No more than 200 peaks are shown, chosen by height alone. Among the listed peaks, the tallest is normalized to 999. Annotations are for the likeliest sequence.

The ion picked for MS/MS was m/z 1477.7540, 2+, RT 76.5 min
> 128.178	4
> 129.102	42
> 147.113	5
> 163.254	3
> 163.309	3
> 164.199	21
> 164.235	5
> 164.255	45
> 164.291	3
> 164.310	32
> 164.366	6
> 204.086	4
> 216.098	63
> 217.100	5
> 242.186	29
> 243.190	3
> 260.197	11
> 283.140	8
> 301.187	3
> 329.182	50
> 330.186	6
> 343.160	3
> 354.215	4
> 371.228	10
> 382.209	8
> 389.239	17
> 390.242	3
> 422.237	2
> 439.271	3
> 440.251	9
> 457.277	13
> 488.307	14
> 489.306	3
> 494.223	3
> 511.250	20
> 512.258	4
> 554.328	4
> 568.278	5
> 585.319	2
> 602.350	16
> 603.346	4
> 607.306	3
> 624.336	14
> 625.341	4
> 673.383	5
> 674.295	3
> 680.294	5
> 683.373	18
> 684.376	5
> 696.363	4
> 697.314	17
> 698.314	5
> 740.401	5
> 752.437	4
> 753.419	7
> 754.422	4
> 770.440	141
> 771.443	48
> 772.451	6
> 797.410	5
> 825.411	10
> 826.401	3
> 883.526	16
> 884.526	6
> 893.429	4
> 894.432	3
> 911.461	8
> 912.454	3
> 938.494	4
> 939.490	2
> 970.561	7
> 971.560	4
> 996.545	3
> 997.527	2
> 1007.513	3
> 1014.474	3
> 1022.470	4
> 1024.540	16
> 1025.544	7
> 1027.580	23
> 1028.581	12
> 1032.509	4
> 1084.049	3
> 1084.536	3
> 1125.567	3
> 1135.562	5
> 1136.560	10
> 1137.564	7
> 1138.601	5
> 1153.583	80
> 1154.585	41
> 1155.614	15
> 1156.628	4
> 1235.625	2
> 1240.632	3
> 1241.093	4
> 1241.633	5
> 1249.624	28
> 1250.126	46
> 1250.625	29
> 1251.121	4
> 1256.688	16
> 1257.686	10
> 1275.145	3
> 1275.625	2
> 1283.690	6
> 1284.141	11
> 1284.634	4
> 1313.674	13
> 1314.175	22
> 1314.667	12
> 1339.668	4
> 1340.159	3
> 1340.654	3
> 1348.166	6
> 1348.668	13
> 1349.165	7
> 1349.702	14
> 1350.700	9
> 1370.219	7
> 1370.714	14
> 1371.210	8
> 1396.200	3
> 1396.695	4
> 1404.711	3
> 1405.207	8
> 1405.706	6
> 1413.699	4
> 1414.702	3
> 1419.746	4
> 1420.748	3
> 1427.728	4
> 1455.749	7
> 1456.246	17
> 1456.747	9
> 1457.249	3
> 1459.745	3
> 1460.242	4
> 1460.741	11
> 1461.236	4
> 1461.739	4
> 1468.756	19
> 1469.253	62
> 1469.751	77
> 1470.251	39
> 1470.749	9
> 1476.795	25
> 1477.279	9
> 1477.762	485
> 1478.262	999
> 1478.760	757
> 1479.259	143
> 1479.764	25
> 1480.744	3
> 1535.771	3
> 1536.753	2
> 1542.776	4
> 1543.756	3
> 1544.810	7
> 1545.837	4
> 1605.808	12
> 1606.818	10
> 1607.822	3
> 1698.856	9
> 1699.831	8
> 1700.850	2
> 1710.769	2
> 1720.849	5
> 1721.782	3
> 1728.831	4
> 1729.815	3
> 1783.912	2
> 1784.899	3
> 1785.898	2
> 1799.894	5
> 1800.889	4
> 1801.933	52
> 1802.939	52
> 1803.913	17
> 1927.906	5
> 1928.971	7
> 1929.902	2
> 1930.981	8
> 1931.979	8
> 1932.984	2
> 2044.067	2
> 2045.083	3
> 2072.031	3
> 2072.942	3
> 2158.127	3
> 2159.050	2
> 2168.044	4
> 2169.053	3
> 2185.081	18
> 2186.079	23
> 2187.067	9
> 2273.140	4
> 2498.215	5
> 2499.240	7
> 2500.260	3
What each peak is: 147.113 y1 +K, 260.197 y2 +I, 389.239 y3 +E, 488.307 y4 +V, 602.350 y5 +N, 673.383 y6 +A, 770.440 y7 +P, 883.526 y8 +L, 970.561 y9 +S, 1027.580 y10 +G, 1256.688 y12 +TQ, 1419.746 y13 +Y, 1605.808 y15 +EG, 1801.933 y17 +PV, 1930.981 y18 +E, 2044.067 y19 +L, 2158.127 y20 +N, 1136.560 y22++ +GG, 2498.215 y24 +PE, 1249.624 y24++, 1313.674 y25++ +K, 1370.219 y26++ +L, 216.098 b2 +TN, 329.182 b3 +L, 457.277 b4 +K, 554.328 b5 +P, 683.373 b6 +E, 740.401 b7 +G, 797.410 b8 +G, 911.461 b9 +N, 1024.540 b10 +L, 1153.583 b11 +E, 1349.702 b13 +PV, 1535.771 b15 +EG, 1698.856 b16 +Y, 1799.894 b17 +T, 2185.081 b21, 1348.166 b26++, 1404.711 b27++ +I, 129.102 y1-H2O, 242.186 y2-H2O, 371.228 y3-H2O, 585.319 y5-NH3, 752.437 y7-H2O, 753.419 y7-NH3, 1138.601 y11-NH3, 1459.745 y14-NH3, 1783.912 y17-H2O, 1784.899 y17-NH3, 1240.632 y24-H2O++, 1241.093 y24-NH3++, 439.271 b4-H2O, 440.251 b4-NH3, 1007.513 b10-NH3, 1135.562 b11-H2O, 1460.741 b14-H2O, 2168.044 b21-NH3, 1084.049 b21-H2O++, 1084.536 b21-NH3++, 1275.145 b25-NH3++, 1339.668 b26-NH3++, 1396.200 b27-NH3++, 301.187 a3, 996.545 a10, 1468.756 prec-H2O++, 1469.253 prec-NH3++, 1477.762 prec++, 283.140 int. PAN, 343.160 int. NVE, 382.209 int. PANV, 511.250 int. PANVE, 624.336 int. PANVEI, 217.100 b2 13C, 243.190 y2-H2O 13C, 330.186 b3 13C, 390.242 y3 13C, 489.306 y4 13C, 512.258 int. PANVE 13C, 625.341 int. PANVEI 13C, 684.376 b6 13C, 754.422 y7-NH3 13C, 771.443 y7 13C, 772.451 y7 13C2, 884.526 y8 13C, 971.560 y9 13C, 1025.544 b10 13C, 1028.581 y10 13C, 1154.585 b11 13C, 1250.126 y24++ 13C, 1250.625 y24++ 13C2, 1251.121 y24++ 13C3, 1257.686 y12 13C, 1314.175 y25++ 13C, 1314.667 y25++ 13C2, 1340.159 b26-NH3++ 13C, 1340.654 b26-NH3++ 13C2, 1348.668 b26++ 13C, 1349.165 b26++ 13C2, 1350.700 b13 13C, 1370.714 y26++ 13C, 1371.210 y26++ 13C2, 1396.695 b27-NH3++ 13C, 1405.207 b27++ 13C, 1405.706 b27++ 13C2, 1420.748 y13 13C, 1461.739 b14-H2O 13C, 1469.751 prec-NH3++ 13C, 1470.251 prec-NH3++ 13C2, 1470.749 prec-NH3++ 13C3, 1478.262 prec++ 13C, 1478.760 prec++ 13C2, 1479.259 prec++ 13C3, 1606.818 y15 13C, 1607.822 y15 13C2, 1785.898 y17-NH3 13C, 1800.889 b17 13C, 1802.939 y17 13C, 1931.979 y18 13C, 1932.984 y18 13C2, 2045.083 y19 13C, 2169.053 b21-NH3 13C, 2186.079 b21 13C, 2187.067 b21 13C2
Possible identities:
- TNLKPEGGNLEPVEGYTQGSLPANVEIK [secure]
Calculated monoisotopic mass: 2953.5033 Da; Share of listed intensity explained: 89%; Bonds covered: 24 of 27; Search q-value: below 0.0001; Precursor neutral mass: 2953.493 Da; Residues the ladder does not order: T1-N2, P12-V13, E14-G15

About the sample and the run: Digestion protease: trypsin. The fragmentation method was HCD, and the measurements were made on Orbitrap Exploris 480.